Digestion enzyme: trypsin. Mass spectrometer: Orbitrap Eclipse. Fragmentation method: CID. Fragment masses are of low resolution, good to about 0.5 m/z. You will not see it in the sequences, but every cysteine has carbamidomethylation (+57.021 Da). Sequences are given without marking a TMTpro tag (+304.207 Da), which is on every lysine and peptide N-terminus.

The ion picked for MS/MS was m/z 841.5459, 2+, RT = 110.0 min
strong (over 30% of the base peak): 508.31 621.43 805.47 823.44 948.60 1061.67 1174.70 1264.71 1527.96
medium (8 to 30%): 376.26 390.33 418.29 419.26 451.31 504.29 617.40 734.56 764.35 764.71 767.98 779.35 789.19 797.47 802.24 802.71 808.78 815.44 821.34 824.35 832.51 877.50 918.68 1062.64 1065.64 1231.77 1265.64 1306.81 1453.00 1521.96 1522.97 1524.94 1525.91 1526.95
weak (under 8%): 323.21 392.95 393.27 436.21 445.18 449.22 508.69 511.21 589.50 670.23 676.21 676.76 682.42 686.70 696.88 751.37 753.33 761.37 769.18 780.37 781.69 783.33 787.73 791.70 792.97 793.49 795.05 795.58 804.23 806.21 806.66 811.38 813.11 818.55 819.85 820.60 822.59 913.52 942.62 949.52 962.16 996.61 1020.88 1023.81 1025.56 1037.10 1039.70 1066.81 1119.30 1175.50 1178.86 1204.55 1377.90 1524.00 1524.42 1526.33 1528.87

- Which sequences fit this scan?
  * AQIFLALLGK - 99%

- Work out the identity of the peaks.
  1061.67 = b7+ | 508.31 = y2+ | 1174.70 = b8+ | 805.47 = y5+ | 621.43 = y3+ | 948.60 = b6+ | 1065.64 = y7+ | 734.56 = y4+ | 877.50 = b5+ | 764.35 = b4+ | 617.40 = b3+ | 1306.81 = y9+ | 918.68 = y6+ | 504.29 = b2+ | 832.51 = precursor-H2O++ | 451.31 = y1+ | 376.26 = b1+ | 1231.77 = b9+ | 1062.64 = b7+ 13C | 1178.86 = y8+ | 589.50 = a3+ | 949.52 = b6+ 13C | 1066.81 = y7+ 13C

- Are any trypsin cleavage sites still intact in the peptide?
  None.

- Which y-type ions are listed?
  y1, y2, y3, y4, y5, y6, y7, y8 and y9.

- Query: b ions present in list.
  b1, b2, b3, b4, b5, b6, b7, b8 and b9.

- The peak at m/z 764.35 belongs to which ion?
  The annotation at m/z 764.35 is b4+, which stands for the first 4 residues (AQIF), charge 1+.